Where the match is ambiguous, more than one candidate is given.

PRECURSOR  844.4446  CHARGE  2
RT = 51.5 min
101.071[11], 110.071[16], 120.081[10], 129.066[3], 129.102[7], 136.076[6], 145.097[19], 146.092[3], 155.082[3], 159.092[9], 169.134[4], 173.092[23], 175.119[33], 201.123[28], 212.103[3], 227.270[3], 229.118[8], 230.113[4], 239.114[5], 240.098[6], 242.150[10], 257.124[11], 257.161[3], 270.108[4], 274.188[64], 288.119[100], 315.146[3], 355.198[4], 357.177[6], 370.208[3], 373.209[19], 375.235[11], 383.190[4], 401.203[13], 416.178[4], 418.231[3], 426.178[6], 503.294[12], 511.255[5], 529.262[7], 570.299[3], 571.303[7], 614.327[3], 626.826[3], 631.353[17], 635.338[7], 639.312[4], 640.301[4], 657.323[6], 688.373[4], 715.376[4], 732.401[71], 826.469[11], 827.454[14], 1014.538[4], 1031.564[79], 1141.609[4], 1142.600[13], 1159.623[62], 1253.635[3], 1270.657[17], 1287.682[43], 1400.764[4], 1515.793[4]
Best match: TADIQQWITQQTVR
Posterior probability: 0.50
Alternative assignments: TADIQQWLTQQTVR - 0.50
Neutral mass: 1686.875 Da
Matched peaks under the best match: 101.07 (Q immonium), 145.10 (a2), 155.08 (b2-H2O), 159.09 (W immonium), 173.09 (b2), 175.12 (y1), 201.12 (internal TV), 212.10 (internal TQ-H2O), 229.12 (internal DI), 230.11 (internal TQ), 242.15 (internal IQ), 257.12 (internal QQ), 257.16 (y2-NH3), 270.11 (b3-H2O), 274.19 (y2), 288.12 (b3), 315.15 (internal QW), 357.18 (internal DIQ), 370.21 (internal IQQ), 373.21 (a4), 375.24 (y3), 383.19 (b4-H2O), 401.20 (b4), 503.29 (y4), 511.26 (b5-H2O), 529.26 (b5), 614.33 (y5-NH3), 631.35 (y5), 635.34 (y10-H2O^2), 639.31 (b6-H2O), 640.30 (b6-NH3), 657.32 (b6), 715.38 (y6-NH3), 732.40 (y6), 1014.54 (y8-NH3), 1031.56 (y8), 1141.61 (y9-H2O), 1142.60 (y9-NH3), 1159.62 (y9), 1270.66 (y10-NH3), 1287.68 (y10), 1400.76 (y11), 1515.79 (y12)

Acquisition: The digestion used trypsin. How were the ions fragmented? By HCD.